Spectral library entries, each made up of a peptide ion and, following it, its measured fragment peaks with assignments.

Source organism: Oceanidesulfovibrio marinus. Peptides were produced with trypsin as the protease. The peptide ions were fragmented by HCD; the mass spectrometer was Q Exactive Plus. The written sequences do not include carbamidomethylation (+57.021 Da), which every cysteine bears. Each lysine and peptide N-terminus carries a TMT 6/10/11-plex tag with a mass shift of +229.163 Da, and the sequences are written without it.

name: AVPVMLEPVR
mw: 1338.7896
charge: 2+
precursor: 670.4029
mz: [104.053, 110.072, 120.081, 136.076, 145.097, 155.081, 169.133, 173.092, 175.119, 197.128, 216.098, 220.642, 230.170, 248.180, 272.686, 273.212, 301.207, 354.213, 358.228, 359.028, 359.189, 360.028, 361.025, 371.240, 372.280, 376.275, 385.255, 392.181, 400.275, 427.699, 447.312, 489.359, 490.319, 505.743, 522.779, 544.365, 576.395, 596.397, 621.360, 640.383, 717.370, 727.435, 746.424, 747.384, 774.934, 775.434, 783.354, 788.407, 800.464, 819.386, 840.520, 854.391, 901.492, 922.502, 926.034, 926.535, 940.528, 969.563, 1010.480, 1039.597, 1057.580, 1181.671, 1182.671, 1185.682]
i: [9, 9, 48, 17, 13, 9, 10, 16, 63, 14, 9, 8, 100, 13, 9, 17, 78, 31, 8, 9, 14, 9, 11, 60, 29, 54, 8, 8, 96, 10, 18, 13, 20, 9, 10, 27, 17, 10, 10, 22, 52, 19, 13, 18, 17, 17, 16, 28, 8, 13, 10, 31, 19, 14, 10, 14, 69, 31, 26, 15, 8, 18, 26, 14]
assignment: ["Imm-M", null, null, null, null, null, null, null, "y1", null, null, null, "cleaved tag", null, null, "a1", "b1", "y3-17", null, null, null, null, null, "y3", "a2", null, null, null, "b2", null, null, null, null, null, null, null, null, "b4", null, null, null, "b5", null, null, null, null, null, null, null, null, "b6", null, null, null, null, null, "y8", "b7", null, "y9", null, null, null, null]
Probability: 99%

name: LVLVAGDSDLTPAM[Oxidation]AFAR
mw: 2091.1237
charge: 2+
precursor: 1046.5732
mz: [112.727, 112.783, 116.282, 120.081, 136.076, 175.119, 230.137, 230.170, 315.258, 343.254, 359.212, 376.275, 414.327, 433.296, 442.322, 447.312, 464.261, 527.411, 555.406, 587.324, 654.475, 660.423, 715.388, 725.511, 773.386, 779.387, 782.533, 791.467, 880.436, 888.468, 897.560, 929.520, 959.506, 982.556, 984.593, 992.559, 993.516, 1005.565, 1013.986, 1014.074, 1014.571, 1024.565, 1032.486, 1037.451, 1037.572, 1061.619, 1099.618, 1131.578, 1145.503, 1195.574, 1212.708, 1303.623, 1313.748, 1367.628, 1374.663, 1438.664, 1473.733, 1537.727, 1586.811, 1650.821, 1685.882, 1749.891, 1871.007, 1935.001]
i: [3, 3, 2, 2, 4, 8, 2, 19, 7, 26, 2, 8, 4, 3, 28, 6, 2, 2, 32, 3, 24, 2, 4, 15, 4, 5, 2, 2, 2, 2, 11, 7, 2, 3, 2, 2, 5, 2, 2, 2, 100, 2, 3, 4, 3, 4, 9, 7, 2, 6, 3, 7, 7, 6, 10, 7, 6, 3, 4, 3, 5, 2, 2, 2]
assignment: [null, null, null, "Imm-F", null, "y1", null, "cleaved tag", "a1", "b1", null, null, "a2", null, "b2", null, "y4", "a3", "b3", null, "b4", null, "y7-64", "b5", null, "y7", "b6", null, "y8", null, "b7", "y9-64", null, null, "b8", null, "y9", null, null, null, "precursor-64^2", null, null, null, "precursor-18^2", null, "b9", "y11-64", null, "y11", "b10", "y13-64", "b11", "y13", "y14-64", "y14", "y15-64", "y15", "y16-64", "y16", "y17-64", "y17", null, null]
Probability: 99%

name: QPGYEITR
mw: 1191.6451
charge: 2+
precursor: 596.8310
mz: [102.055, 110.072, 112.087, 112.112, 116.071, 136.076, 141.102, 144.077, 149.203, 155.082, 158.092, 167.055, 169.097, 175.119, 175.156, 176.160, 183.149, 201.123, 220.396, 230.170, 239.094, 241.092, 247.196, 248.181, 259.140, 276.167, 280.129, 285.010, 286.009, 287.006, 299.062, 300.061, 301.058, 330.233, 355.070, 356.070, 357.067, 358.228, 359.065, 372.223, 376.276, 389.251, 420.992, 447.186, 473.328, 478.771, 512.302, 564.341, 574.281, 574.823, 576.324, 584.812, 587.826, 588.317, 675.367, 738.376, 804.408, 818.408, 835.431, 917.495, 963.487, 1018.525, 1034.525, 1035.525]
i: [5, 12, 6, 4, 4, 15, 4, 5, 4, 8, 10, 9, 7, 63, 6, 14, 5, 4, 19, 67, 13, 6, 9, 25, 17, 5, 4, 15, 12, 13, 12, 10, 12, 40, 18, 29, 41, 100, 8, 4, 18, 16, 4, 4, 4, 11, 6, 6, 7, 4, 5, 7, 9, 9, 10, 4, 29, 4, 73, 12, 7, 7, 13, 44]
assignment: ["Imm-E", null, "Imm-R-17", null, null, "Imm-Y", null, null, null, "int. PG", "y1-17", null, null, "y1", null, null, null, null, null, "cleaved tag", null, null, null, null, "y2-17", "y2", null, null, null, null, null, null, null, "a1", null, null, null, "b1", null, "y3-17", null, "y3", null, "int. PGYE", null, null, "b3", null, null, null, null, null, "precursor-18^2", "precursor-17^2", "b4", "y6", "b5", "y7-17", "y7", "b6", null, null, null, null]
Probability: 99%